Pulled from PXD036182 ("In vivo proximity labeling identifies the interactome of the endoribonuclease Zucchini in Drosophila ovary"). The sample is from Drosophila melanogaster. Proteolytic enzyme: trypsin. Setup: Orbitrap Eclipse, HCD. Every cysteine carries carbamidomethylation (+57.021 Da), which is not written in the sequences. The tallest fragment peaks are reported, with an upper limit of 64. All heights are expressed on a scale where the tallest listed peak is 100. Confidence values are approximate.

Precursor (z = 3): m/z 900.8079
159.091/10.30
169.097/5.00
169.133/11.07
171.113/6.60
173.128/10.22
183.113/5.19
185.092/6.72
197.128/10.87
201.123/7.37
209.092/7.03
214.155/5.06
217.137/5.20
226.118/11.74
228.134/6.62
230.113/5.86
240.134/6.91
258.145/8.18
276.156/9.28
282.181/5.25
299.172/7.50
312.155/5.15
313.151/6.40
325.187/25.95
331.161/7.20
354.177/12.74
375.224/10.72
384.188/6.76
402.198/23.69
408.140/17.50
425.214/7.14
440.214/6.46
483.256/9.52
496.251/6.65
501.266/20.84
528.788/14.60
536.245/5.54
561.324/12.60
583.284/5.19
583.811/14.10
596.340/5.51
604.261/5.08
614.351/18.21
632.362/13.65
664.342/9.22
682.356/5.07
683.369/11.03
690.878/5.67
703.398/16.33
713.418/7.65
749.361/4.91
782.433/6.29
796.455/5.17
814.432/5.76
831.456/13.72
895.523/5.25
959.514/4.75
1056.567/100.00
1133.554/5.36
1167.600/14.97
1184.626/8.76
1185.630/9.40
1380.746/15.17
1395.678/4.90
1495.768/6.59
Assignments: {"276.156": "y2 +EK", "375.224": "y3 +V", "561.324": "y5 +SV", "632.362": "y6 +A", "703.398": "y7 +A", "831.456": "y8 +Q", "959.514": "y9 +Q", "1056.567": "y10 +P", "528.788": "y10²⁺", "1184.626": "y11 +Q", "1380.746": "y13 +PV", "690.878": "y13²⁺", "1495.768": "y14 +D", "1185.630": "y22²⁺", "331.161": "b3 +TTQ", "402.198": "b4 +A", "501.266": "b5 +V", "614.351": "b6 +I", "713.418": "b7 +V", "258.145": "y2-H2O", "814.432": "y8-NH3", "1167.600": "y11-NH3", "583.811": "y11-H2O²⁺", "185.092": "b2-H2O", "313.151": "b3-H2O", "384.188": "b4-H2O", "483.256": "b5-H2O", "596.340": "b6-H2O", "782.433": "b8-H2O", "895.523": "b9-H2O", "169.133": "int. PV-CO", "171.113": "int. AV", "173.128": "int. SI-CO", "183.113": "int. SI-H2O", "197.128": "int. PV", "201.123": "int. SI", "226.118": "int. QP", "228.134": "int. VQ", "230.113": "int. TQ", "299.172": "int. QAV", "312.155": "int. DPV", "325.187": "int. PVQ", "354.177": "int. QPQ", "408.140": "int. YED", "425.214": "int. PQQA", "440.214": "int. DPVQ", "496.251": "int. PQQAA", "583.284": "int. PQQAAS"}
Match: TTQAVIVSIYEDPVQPQQAASVVEK, probability 99%
PTMs: none
Error: +0.0 ppm
Source protein: Profilin (chic, P25843)
Position in protein: 92-116
Precursor neutral mass: 2699.402 Da
Residues whose order the peaks leave open: T1-Q3, S8-E11, P13-V14, S21-V22, E24-K25